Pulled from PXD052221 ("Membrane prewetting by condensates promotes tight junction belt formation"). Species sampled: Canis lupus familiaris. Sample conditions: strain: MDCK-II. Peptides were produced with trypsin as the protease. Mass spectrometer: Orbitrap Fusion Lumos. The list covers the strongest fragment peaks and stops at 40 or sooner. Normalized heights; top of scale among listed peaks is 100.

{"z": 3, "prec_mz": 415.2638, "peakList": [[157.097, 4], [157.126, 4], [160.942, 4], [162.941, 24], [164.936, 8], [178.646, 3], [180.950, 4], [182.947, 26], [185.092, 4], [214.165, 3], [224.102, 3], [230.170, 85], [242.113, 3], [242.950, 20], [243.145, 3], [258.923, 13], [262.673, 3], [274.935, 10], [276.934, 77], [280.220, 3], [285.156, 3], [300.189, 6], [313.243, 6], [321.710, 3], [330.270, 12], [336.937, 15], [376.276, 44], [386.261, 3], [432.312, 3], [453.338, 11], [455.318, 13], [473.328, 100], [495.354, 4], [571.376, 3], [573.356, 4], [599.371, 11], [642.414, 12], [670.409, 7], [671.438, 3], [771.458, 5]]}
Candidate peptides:
1) K(tmt)PSGATPK(tmt): 0.75
2) none of these: 0.25
Explained peaks: int(PSG-H2O) (224.102), whole tag (230.170), int(PSG) (242.113), b3-H2O²⁺ (262.673), b4²⁺ (300.189), a1 (330.270), y1 (376.276), b2 (455.318), y2 (473.328), a4 (571.376), b4 (599.371), a5 (642.414), b5 (670.409), b6 (771.458)